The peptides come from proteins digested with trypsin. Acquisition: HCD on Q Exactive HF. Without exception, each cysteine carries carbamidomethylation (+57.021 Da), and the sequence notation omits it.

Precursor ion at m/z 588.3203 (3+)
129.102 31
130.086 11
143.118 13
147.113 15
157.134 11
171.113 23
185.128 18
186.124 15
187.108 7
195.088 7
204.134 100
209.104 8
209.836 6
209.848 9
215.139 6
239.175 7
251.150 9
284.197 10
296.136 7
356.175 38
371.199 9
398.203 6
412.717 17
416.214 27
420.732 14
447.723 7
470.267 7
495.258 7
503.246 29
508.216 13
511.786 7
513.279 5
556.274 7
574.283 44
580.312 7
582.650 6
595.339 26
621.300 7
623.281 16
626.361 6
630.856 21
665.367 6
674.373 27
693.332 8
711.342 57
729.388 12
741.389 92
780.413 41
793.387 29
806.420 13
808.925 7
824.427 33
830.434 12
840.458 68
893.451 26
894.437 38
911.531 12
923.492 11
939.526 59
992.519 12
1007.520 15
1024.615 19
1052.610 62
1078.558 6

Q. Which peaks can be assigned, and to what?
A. y1 +K (147.113) | y2 +G (204.134) | y4 +PD (416.214) | y5 +S (503.246) | y6 +A (574.283) | y7 +H (711.342) | y7^2 (356.175) | y8 +L (824.427) | y8^2 (412.717) | y9 +V (923.492) | y10^2 +V (511.786) | b5 (513.279) | b6 +L (626.361) | b7 +D (741.389) | b7^2 (371.199) | b8 +V (840.458) | b8^2 (420.732) | b9 +V (939.526) | b9^2 (470.267) | b10 +L (1052.610) | b11^2 +H (595.339) | b12^2 +A (630.856) | b13^2 +S (674.373) | b15^2 +PD (780.413) | b16^2 +G (808.925) | y1-H2O (129.102) | y1-NH3 (130.086) | y2-H2O (186.124) | y2-NH3 (187.108) | y4-H2O (398.203) | y6-H2O (556.274) | y7-H2O (693.332) | y8-H2O (806.420) | b13-H2O^2 (665.367) | a9 (911.531) | a10 (1024.615) | prec-NH3^3 (582.650) | int. HA (209.104) | int. LH (251.150) | int. HAS (296.136)

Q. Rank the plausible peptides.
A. LRDAGLDVVLHASPDGK (confidence 99%)
Probable second peptide in the scan: VALTGLTM(+15.99)AER [z=2] - b2 (171.113) | b3 (284.197) | y5 (623.281) | y7 (793.387) | y8 (894.437) | y9 (1007.520) | y10 (1078.558)